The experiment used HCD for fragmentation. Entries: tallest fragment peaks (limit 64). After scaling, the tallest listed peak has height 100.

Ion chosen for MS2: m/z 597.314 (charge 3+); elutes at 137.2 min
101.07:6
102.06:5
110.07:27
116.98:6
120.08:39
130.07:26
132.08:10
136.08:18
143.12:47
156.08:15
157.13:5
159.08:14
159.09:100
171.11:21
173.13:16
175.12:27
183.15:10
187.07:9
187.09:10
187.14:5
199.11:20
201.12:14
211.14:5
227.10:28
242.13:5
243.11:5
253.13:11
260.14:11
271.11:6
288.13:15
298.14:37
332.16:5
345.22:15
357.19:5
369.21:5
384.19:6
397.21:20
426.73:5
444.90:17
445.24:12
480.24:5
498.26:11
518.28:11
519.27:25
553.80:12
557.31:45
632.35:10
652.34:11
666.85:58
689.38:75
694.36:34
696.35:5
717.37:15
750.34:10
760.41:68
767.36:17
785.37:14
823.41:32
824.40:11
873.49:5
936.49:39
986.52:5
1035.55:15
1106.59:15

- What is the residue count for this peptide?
  Residues: 16.

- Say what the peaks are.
  159.09 -> imm W, 666.85 -> y12^2, 143.12 -> a2, 557.31 -> y5, 936.49 -> y8, 298.14 -> PEA internal, 694.36 -> y6, 823.41 -> y7, 227.10 -> PE internal, 110.07 -> imm H, 175.12 -> y1, 171.11 -> b2, 397.21 -> PEAV internal, 199.11 -> TP internal, 1106.59 -> y10, 717.37 -> y13^2, 345.22 -> y3, 1035.55 -> y9, 288.13 -> WT internal, 159.08 -> DA-28 internal, 553.80 -> y10^2, 260.14 -> WT-28 internal, 518.28 -> y9^2, 187.07 -> DA internal, 357.19 -> b3, 102.06 -> imm E

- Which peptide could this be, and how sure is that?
  GLWTPEAVIEHPDAVR
Match confidence: very strong, 99%